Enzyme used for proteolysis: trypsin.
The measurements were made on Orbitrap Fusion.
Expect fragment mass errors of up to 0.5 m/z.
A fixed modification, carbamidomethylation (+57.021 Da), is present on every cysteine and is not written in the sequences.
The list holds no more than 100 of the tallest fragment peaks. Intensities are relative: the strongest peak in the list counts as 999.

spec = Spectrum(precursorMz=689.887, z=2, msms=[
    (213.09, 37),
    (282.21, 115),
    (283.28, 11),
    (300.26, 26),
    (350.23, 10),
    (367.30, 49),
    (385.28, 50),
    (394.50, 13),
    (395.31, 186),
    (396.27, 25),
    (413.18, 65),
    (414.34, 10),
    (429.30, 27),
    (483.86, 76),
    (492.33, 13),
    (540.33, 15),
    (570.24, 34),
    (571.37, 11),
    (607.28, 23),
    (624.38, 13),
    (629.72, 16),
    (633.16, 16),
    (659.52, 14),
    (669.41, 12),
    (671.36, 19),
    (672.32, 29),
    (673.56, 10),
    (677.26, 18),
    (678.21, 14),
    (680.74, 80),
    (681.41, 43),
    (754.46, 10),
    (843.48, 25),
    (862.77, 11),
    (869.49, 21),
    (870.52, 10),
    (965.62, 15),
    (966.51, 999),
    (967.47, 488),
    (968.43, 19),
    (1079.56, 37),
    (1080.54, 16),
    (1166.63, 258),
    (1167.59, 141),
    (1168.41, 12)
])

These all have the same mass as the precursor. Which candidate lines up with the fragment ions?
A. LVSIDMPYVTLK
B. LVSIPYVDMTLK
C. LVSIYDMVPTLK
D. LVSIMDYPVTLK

LVSIPYVDMTLK, candidate B.

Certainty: 0.99
Annotation: 213.09 (b2); 282.21 (b3-H2O); 300.26 (b3); 385.28 (a4); 395.31 (b4-H2O); 413.18 (b4); 414.34 (b4 isotope); 483.86 (y8++); 607.28 (y5); 680.74 (parent-H2O++); 966.51 (y8); 967.47 (y8 isotope); 1079.56 (y9); 1080.54 (y9 isotope); 1166.63 (y10); 1167.59 (y10 isotope)